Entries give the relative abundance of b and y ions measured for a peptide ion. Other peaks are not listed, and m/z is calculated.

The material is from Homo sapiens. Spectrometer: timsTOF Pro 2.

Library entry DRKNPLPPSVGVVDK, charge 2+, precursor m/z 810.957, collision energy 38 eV
  517.298: 100 <y(5)>
  897.504: 80 <y(9)>
  361.208: 64 <y(3)>
  800.451: 63 <y(8)>
  460.277: 59 <y(4)>
  611.326: 55 <b(5)>
  1104.616: 54 <b(10)>
  1260.706: 52 <b(12)>
  724.410: 45 <b(6)>
  1359.774: 39 <b(13)>

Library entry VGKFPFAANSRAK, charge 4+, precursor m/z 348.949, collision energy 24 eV
  646.363: 100 <y(6)>
  717.400: 94 <y(7)>
  359.204: 55 <y(7)++>
  864.469: 51 <y(8)>
  575.326: 48 <y(5)>
  647.357: 39 <y(12)++>
  461.283: 37 <y(4)>
  529.313: 36 <b(5)>
  481.264: 7 <y(9)++>

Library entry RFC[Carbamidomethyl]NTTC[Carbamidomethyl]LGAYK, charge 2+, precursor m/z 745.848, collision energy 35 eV
  780.346: 100 <b(6)>
  1344.582: 88 <b(11)>
  812.397: 78 <y(7)>
  1181.519: 66 <b(10)>
  1110.482: 58 <b(9)>
  1053.460: 49 <b(8)>

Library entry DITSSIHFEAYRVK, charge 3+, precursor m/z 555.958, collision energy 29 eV
  719.378: 100 <y(12)++>
  668.854: 38 <y(11)++>
  525.280: 21 <y(8)++>
  625.338: 16 <y(10)++>
  581.822: 13 <y(9)++>
  402.282: 12 <y(3)>
  912.494: 11 <y(7)>
  636.383: 10 <y(5)>
  456.751: 10 <y(7)++>
  330.166: 9 <b(3)>
  565.346: 9 <y(4)>
  1049.553: 7 <y(8)>
  1162.637: 7 <y(9)>
  617.314: 7 <b(6)>
  765.425: 7 <y(6)>

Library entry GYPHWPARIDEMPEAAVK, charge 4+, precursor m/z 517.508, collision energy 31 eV
  713.872: 100 <y(13)++>
  806.911: 82 <y(14)++>
  539.783: 64 <b(9)++>
  614.351: 63 <y(6)>
  661.817: 59 <b(11)++>
  317.218: 59 <y(3)>
  840.385: 56 <b(14)++>
  551.776: 53 <y(10)++>
  483.241: 52 <b(8)++>
  517.298: 50 <y(5)>
  629.827: 50 <y(11)++>
  641.283: 49 <b(5)>
  727.338: 48 <b(12)++>
  246.181: 47 <y(2)>
  875.441: 42 <y(15)++>
  874.434: 38 <y(8)>
  665.345: 36 <y(12)++>
  388.255: 35 <y(4)>
  989.461: 33 <y(9)>
  745.391: 32 <y(7)>
  1005.499: 26 <y(17)++>
  318.145: 23 <b(3)>
  1102.545: 17 <y(10)>
  455.204: 6 <b(4)>

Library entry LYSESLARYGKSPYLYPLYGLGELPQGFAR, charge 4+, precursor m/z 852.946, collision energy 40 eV
  338.182: 100 <y(6)++>
  578.305: 93 <y(5)>
  675.357: 80 <y(6)>
  634.835: 75 <b(11)++>
  277.155: 72 <b(2)>
  1144.611: 70 <y(11)>
  1133.083: 64 <b(19)++>
  974.505: 63 <y(9)>
  946.483: 61 <b(16)++>
  1163.615: 57 <y(21)++>
  1218.136: 57 <b(21)++>
  759.409: 52 <y(14)++>
  917.484: 52 <y(8)>
  1051.552: 51 <b(18)++>
  864.951: 49 <b(15)++>
  450.246: 48 <y(4)>
  840.941: 46 <y(15)++>
  493.229: 44 <b(4)>
  678.351: 44 <b(12)++>
  693.345: 40 <b(6)>
  897.483: 37 <y(16)++>
  1246.647: 34 <b(22)++>
  1367.710: 33 <b(24)++>
  1311.168: 30 <b(23)++>
  808.409: 27 <b(14)++>
  1087.589: 23 <y(10)>
  920.484: 22 <b(8)>
  1307.674: 22 <y(12)>
  1161.594: 19 <b(20)++>
  788.441: 13 <y(7)>
  1452.748: 11 <b(13)>
  1140.568: 5 <b(10)>
  1083.547: 5 <b(9)>

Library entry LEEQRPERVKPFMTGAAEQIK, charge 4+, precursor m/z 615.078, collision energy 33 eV
  716.394: 100 <y(7)>
  817.441: 85 <y(8)>
  588.335: 51 <y(5)>
  820.932: 46 <b(13)++>
  517.298: 42 <y(4)>
  633.352: 31 <b(10)++>
  971.004: 29 <b(17)++>
  948.482: 23 <y(9)>
  409.224: 22 <y(8)++>
  659.372: 21 <y(6)>
  330.190: 20 <y(6)++>
  358.701: 19 <y(7)++>
  294.671: 19 <y(5)++>
  474.745: 19 <y(9)++>
  899.967: 18 <b(15)++>
  935.486: 18 <b(16)++>
  569.304: 18 <b(9)++>
  871.456: 17 <b(14)++>
  388.255: 17 <y(3)>
  519.770: 16 <b(8)++>
  882.432: 15 <b(7)>
  755.412: 15 <b(12)++>
  1265.696: 14 <b(10)>
  901.485: 13 <y(16)++>
  260.197: 13 <y(2)>
  656.336: 13 <b(5)>
  500.235: 12 <b(4)>
  1099.555: 12 <b(19)++>
  710.387: 12 <y(13)++>
  1192.603: 12 <y(11)>
  788.437: 11 <y(14)++>
  243.134: 10 <b(2)>
  372.177: 10 <b(3)>
  753.389: 9 <b(6)>
  1035.526: 9 <b(18)++>
  441.719: 8 <b(7)++>
  1137.601: 8 <b(9)>
  1095.550: 7 <y(10)>
  596.805: 3 <y(11)++>

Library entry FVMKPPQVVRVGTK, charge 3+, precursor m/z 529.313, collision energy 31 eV
  540.830: 100 <y(10)++>
  492.303: 37 <y(9)++>
  670.398: 32 <y(12)++>
  604.877: 24 <y(11)++>
  983.600: 22 <y(9)>
  302.170: 22 <b(5)++>
  719.932: 20 <y(13)++>
  886.547: 19 <y(8)>
  720.413: 18 <b(13)++>
  247.144: 16 <b(2)>
  758.488: 14 <y(7)>
  404.250: 13 <y(4)>
  659.420: 13 <y(6)>
  603.332: 13 <b(5)>
  641.379: 12 <b(11)++>
  305.182: 11 <y(3)>
  1080.652: 11 <y(10)>
  828.444: 8 <b(7)>
  1208.747: 8 <y(11)>
  506.280: 4 <b(4)>

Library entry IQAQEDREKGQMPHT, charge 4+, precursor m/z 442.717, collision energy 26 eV
  257.124: 100 <y(2)>
  542.272: 79 <y(9)++>
  570.288: 74 <b(5)>
  613.276: 68 <y(5)>
  485.218: 67 <y(4)>
  664.307: 65 <y(11)++>
  728.336: 65 <y(12)++>
  242.150: 62 <b(2)>
  354.177: 62 <y(3)>
  670.298: 62 <y(6)>
  599.785: 56 <y(10)++>
  798.393: 53 <y(7)>